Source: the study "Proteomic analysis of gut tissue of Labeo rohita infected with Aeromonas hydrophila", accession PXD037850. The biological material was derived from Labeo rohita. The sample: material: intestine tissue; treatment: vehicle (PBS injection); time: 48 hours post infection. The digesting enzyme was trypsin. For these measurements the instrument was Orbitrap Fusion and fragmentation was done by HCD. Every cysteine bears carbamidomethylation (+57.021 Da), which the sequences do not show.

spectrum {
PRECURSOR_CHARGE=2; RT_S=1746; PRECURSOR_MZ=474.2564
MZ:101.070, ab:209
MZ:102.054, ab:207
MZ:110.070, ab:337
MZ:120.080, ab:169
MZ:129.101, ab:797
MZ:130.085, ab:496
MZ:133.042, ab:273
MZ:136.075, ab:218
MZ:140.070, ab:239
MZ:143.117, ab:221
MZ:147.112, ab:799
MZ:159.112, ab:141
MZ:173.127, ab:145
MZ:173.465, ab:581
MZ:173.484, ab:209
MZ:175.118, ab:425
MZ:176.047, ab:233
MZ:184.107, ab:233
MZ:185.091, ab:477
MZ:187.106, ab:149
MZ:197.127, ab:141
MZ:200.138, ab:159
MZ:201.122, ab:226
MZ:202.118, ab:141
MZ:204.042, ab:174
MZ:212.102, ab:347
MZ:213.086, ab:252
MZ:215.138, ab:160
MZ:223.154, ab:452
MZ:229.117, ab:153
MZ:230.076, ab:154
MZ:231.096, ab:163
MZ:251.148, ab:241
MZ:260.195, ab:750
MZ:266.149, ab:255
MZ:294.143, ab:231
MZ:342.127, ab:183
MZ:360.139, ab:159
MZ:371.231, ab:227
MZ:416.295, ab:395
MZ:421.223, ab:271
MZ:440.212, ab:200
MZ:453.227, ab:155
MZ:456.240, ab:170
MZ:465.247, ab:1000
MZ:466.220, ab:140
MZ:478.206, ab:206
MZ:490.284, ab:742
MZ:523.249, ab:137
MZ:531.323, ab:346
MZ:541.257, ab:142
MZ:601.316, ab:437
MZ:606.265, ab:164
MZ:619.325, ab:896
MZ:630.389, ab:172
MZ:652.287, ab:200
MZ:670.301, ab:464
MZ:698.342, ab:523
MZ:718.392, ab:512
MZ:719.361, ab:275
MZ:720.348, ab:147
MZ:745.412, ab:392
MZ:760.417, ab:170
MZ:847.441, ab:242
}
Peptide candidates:
1) QTVETELK	firm, 99%
Modifications: none; Formula: C40H70N10O16; Calculated monoisotopic mass: 946.4971 Da; Precursor error: +1.2 ppm; Cleavages seen: 5 of 7; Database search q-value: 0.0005; Neutral mass: 946.498 Da
Peaks accounted for: 101.070 = a1, 102.054 = imm(E), 129.101 = y1-H2O, 130.085 = y1-NH3, 147.112 = y1, 202.118 = a2, 212.102 = b2-H2O, 213.086 = b2-NH3, 260.195 = y2, 342.127 = internal ETE-H2O, 360.139 = internal ETE, 371.231 = y3-H2O, 440.212 = b4-H2O, 465.247 = precursor-H2O++, 490.284 = y4, 541.257 = b5-H2O, 601.316 = y5-H2O, 619.325 = y5, 670.301 = b6-H2O, 718.392 = y6